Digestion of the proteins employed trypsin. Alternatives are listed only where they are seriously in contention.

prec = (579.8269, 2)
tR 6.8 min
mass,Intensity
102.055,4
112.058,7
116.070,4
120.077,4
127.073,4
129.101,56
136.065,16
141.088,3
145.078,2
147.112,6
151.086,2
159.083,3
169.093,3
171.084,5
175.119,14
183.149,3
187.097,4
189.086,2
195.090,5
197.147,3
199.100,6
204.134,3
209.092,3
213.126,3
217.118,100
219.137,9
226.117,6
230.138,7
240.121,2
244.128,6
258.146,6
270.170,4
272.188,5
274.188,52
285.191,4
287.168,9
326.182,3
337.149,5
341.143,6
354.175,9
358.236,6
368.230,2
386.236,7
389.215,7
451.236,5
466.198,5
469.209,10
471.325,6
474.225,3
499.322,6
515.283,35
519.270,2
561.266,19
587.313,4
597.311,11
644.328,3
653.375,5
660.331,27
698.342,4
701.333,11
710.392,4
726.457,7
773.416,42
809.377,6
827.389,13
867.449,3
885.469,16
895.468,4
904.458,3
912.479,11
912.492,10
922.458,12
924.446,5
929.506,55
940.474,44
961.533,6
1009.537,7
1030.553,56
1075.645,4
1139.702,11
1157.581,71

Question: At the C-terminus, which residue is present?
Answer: R, arginine.

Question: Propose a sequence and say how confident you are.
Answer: KTGVIVGDDVR
How sure: 99%

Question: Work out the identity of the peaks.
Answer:
175.119: y1
213.126: b2-17
258.146: int TGV
274.188: y2
287.168: b3
368.230: b4-18
386.236: b4
389.215: y3
499.322: b5
561.266: y5
660.331: y6
773.416: y7
867.449: b9-18
885.469: b9
912.479: y9-17
929.506: y9
1030.553: y10

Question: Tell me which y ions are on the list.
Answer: y1, y2, y3, y5, y6, y7, y9 and y10.

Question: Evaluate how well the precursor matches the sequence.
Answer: The calculated value is m/z 579.8275, and the resulting error is -1.0 ppm.

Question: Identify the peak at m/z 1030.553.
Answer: m/z 1030.553 is y10: the last 10 residues (TGVIVGDDVR), charge 1+.